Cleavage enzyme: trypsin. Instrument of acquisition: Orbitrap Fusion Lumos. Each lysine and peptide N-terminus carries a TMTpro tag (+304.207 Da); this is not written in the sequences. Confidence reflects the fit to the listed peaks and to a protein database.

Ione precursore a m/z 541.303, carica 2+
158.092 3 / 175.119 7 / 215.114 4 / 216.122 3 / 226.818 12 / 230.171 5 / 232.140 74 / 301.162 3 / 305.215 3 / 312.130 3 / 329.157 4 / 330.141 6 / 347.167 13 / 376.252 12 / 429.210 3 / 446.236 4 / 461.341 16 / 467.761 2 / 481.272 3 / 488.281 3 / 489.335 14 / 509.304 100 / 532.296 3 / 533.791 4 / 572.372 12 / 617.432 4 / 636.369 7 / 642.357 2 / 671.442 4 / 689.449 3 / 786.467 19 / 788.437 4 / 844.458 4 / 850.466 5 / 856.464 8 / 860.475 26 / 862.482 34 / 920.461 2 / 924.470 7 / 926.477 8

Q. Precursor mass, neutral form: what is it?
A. The neutral mass is 1080.591 Da, from (m/z − 1.00728) × 2.

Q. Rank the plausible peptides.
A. AIM[Oxidation]VN[Deamidated]GR, near certain, 99%

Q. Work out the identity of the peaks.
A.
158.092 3 y1-NH3 / 175.119 7 y1 / 215.114 4 y2-NH3 / 216.122 3 unassigned / 226.818 12 unassigned / 230.171 5 unassigned / 232.140 74 y2 / 301.162 3 unassigned / 305.215 3 intact tag / 312.130 3 unassigned / 329.157 4 y3-H2O / 330.141 6 y3-NH3 / 347.167 13 y3 / 376.252 12 b1 / 429.210 3 y4-NH3 / 446.236 4 y4 / 461.341 16 a2 / 467.761 2 unassigned / 481.272 3 unassigned / 488.281 3 unassigned / 489.335 14 b2 / 509.304 100 precursor-CH4SO²⁺ / 532.296 3 precursor-H2O²⁺ / 533.791 4 unassigned / 572.372 12 b3-CH4SO / 617.432 4 unassigned / 636.369 7 b3 / 642.357 2 y6-CH4SO / 671.442 4 b4-CH4SO / 689.449 3 unassigned / 786.467 19 b5-CH4SO / 788.437 4 unassigned / 844.458 4 unassigned / 850.466 5 b5 / 856.464 8 unassigned / 860.475 26 unassigned / 862.482 34 unassigned / 920.461 2 unassigned / 924.470 7 unassigned / 926.477 8 unassigned

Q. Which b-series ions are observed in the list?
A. b1, b2, b3 and b5.